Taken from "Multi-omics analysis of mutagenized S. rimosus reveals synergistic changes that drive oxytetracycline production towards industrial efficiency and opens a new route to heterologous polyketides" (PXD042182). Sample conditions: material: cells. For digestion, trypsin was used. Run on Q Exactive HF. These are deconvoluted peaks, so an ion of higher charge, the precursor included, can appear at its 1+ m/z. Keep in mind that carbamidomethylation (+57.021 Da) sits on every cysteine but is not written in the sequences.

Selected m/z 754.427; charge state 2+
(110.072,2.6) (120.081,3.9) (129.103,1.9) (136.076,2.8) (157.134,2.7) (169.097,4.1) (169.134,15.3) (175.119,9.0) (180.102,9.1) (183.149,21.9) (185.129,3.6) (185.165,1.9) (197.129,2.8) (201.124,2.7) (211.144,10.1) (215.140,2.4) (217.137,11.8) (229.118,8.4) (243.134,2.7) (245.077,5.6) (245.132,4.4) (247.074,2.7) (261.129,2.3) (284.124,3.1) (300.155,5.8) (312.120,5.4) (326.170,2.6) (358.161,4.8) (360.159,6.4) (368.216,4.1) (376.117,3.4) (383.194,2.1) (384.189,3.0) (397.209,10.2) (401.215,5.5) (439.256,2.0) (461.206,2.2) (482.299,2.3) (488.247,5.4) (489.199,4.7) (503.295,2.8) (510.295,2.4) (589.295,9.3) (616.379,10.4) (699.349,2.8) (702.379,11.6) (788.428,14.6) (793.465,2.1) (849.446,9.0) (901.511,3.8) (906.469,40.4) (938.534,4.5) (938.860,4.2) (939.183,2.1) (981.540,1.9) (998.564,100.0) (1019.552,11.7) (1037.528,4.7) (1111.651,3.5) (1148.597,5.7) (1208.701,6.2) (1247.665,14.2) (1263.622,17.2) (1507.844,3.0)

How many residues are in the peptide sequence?
15 amino acid residues.

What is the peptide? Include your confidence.
- LDAPIPIGDLGGTLR (confidence 0.99)

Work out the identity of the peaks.
998.564 y10, 788.428 y8, 616.379 y6, 397.209 b4, 175.119 y1, 229.118 b2, 1208.701 y12, 300.155 b3, 901.511 y9, 1111.651 y11, 284.124 internal DAP, 1507.844 p, 503.295 y5, 201.124 a2, 510.295 b5, 482.299 a5, 383.194 internal PIGD, 981.540 y10-17

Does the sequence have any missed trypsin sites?
No missed sites.

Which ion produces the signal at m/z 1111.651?
At m/z 1111.651 the ion is y11, which denotes the last 11 residues (IPIGDLGGTLR), charge 1+.

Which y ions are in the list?
y1, y5, y6, y8, y9, y10, y11 and y12.